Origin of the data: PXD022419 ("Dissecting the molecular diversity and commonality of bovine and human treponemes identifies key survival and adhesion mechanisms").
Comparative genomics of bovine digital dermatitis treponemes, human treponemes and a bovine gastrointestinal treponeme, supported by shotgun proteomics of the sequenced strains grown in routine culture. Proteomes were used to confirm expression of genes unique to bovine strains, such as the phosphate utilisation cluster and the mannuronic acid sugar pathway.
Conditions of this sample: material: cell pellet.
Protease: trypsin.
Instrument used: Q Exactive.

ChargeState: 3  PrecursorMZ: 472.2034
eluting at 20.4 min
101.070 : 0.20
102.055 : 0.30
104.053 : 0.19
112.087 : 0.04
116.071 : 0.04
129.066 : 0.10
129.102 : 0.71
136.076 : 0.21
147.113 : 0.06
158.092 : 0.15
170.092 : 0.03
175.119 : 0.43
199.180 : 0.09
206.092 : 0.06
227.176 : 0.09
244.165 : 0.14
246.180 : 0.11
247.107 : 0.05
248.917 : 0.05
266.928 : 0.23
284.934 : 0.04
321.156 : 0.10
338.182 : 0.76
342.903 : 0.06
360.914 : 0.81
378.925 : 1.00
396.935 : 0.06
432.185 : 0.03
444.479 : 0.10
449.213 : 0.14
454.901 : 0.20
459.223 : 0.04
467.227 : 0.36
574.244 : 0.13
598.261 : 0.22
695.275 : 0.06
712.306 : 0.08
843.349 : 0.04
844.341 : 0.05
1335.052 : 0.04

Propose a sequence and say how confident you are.
GAKSDDENMEYR
Estimated confidence: 99%

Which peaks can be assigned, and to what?
a2 (101.070) | imm(E) (102.055) | imm(M) (104.053) | imm(R-NH3) (112.087) | b2 (129.066) | imm(Y) (136.076) | y1-NH3 (158.092) | y1 (175.119) | y2-NH3 (321.156) | y2 (338.182) | y3-H2O (449.213) | b5 (459.223) | y3 (467.227) | b6 (574.244) | y4 (598.261) | y5-NH3 (695.275) | y5 (712.306)

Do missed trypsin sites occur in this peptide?
The chain stayed uncut after K3, which makes 1.

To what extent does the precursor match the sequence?
From the calculated m/z, 472.2016, an error of +3.8 ppm follows.

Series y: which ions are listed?
y1, y2, y3, y4 and y5.

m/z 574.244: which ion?
At m/z 574.244 the ion is b6, which denotes the first 6 residues (GAKSDD), charge 1+.